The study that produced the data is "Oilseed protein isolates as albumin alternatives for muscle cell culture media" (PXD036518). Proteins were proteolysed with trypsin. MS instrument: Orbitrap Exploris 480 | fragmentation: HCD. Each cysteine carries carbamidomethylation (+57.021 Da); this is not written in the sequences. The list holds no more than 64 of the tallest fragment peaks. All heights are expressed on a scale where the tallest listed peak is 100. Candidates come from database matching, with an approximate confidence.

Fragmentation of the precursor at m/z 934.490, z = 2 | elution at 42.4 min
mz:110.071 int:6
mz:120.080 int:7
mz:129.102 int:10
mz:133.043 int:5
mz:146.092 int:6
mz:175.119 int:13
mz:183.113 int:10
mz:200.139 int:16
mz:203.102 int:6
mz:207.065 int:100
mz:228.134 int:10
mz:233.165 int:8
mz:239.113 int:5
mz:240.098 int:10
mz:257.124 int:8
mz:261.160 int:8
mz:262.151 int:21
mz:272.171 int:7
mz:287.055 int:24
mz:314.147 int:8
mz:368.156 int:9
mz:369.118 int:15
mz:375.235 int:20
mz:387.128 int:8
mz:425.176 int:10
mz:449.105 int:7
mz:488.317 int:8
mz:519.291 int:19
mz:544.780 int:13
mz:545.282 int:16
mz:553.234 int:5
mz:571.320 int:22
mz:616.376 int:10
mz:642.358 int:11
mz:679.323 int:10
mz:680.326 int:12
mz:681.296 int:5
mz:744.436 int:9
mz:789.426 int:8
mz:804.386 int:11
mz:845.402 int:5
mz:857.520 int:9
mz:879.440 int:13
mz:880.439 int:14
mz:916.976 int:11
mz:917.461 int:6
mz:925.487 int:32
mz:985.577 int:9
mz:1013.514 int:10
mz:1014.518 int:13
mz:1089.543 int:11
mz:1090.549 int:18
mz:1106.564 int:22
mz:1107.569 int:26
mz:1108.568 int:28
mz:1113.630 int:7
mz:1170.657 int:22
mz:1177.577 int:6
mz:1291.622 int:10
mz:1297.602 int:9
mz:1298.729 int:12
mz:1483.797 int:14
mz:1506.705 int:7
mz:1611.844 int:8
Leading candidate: none found
Measured neutral mass: 1866.965 Da